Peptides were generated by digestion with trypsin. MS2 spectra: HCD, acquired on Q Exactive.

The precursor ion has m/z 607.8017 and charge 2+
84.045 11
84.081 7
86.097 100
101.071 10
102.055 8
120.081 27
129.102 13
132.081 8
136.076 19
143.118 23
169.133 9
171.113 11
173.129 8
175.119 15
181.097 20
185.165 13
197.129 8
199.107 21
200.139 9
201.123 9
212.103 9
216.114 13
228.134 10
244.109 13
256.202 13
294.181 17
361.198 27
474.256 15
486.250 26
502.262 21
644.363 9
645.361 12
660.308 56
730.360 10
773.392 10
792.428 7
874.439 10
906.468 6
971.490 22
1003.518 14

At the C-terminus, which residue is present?
R, arginine.

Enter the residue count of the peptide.
10 residues long.

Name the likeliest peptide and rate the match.
GWPTIPSDWR, 0.99

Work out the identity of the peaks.
y1 (175.119), y2 (361.198), y5 (660.308), y6 (773.392), y7 (874.439), y8 (971.490), y8²⁺ (486.250), b2 (244.109), a2 (216.114), int(PT-CO) (171.113), int(PT-H2O) (181.097), int(PT) (199.107), L/I immonium (86.097)

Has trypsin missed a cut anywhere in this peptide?
None were missed.

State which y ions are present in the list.
y1, y2, y5, y6, y7 and y8.

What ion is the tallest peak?
The annotation at m/z 86.097 is L/I immonium, which stands for the immonium ion of leucine or isoleucine.

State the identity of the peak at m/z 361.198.
m/z 361.198 is due to y2, that is, the last 2 residues (WR), charge 1+.